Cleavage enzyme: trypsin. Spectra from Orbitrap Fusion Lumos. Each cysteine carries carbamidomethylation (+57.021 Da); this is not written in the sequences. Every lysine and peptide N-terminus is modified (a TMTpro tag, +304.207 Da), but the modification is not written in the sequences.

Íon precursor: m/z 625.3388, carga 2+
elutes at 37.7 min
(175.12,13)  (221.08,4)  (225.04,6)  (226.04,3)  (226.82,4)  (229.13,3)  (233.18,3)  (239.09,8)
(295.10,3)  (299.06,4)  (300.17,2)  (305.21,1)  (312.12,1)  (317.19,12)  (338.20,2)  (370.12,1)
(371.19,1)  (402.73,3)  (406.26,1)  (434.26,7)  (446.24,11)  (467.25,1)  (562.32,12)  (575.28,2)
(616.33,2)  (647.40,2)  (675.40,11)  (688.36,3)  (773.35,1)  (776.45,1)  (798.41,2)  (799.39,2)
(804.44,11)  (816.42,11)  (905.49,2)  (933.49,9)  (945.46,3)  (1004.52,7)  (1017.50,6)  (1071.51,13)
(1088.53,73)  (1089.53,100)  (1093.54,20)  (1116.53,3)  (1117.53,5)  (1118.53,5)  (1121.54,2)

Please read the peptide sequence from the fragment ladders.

A neutral mass of 1248.663 Da follows from the precursor at m/z 625.3388 with charge 2+.

y ladder as read from the C-terminus, with water plus a proton (19.018) as the base:
y1 175.12: +156.10 = R
y3 317.19: +142.07 = a gap consistent with A + A
y4 446.24: +129.05 = E
y5 575.28: +129.04 = E
y6 688.36: +113.08 = L/I
y7 816.42: +128.06 = Q
Interval from the last y ion to the full peptide (MH+): 433.25 = E with the terminal +304.21

b series, N-terminal end first, starting from the mass of a proton (1.007):
b1 434.26: +433.25 = E with the terminal +304.21
b2 562.32: +128.06 = Q
b3 675.40: +113.08 = L/I
b4 804.44: +129.04 = E
b5 933.49: +129.05 = E
b6 1004.52: +71.03 = A
Step from the last b ion to MH+ less water: 227.14 = tentatively A + R, or L/I + N, or Q + V, order unknown

Between the cleavages of b 1004.52 and y 175.12, by the precursor mass: 71.04 = A

The match is the peptide EQIEEAAR. Its calculated mass is 1248.663 Da. The ladders do not distinguish L from I.

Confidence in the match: very high
Ions assigned:
y1: 175.12
y3: 317.19
b2: 562.32
b3: 675.40
y4: 446.24
y7: 816.42
b4: 804.44
b5: 933.49
b1: 434.26
b6: 1004.52
y6: 688.36
y2-NH3: 229.13
y3-NH3: 300.17
y5: 575.28
y7-NH3: 799.39
a5: 905.49
precursor-H2O++: 616.33
y7-H2O: 798.41
a3: 647.40
a4: 776.45
a1: 406.26
cleaved tag: 305.21
int QIE: 371.19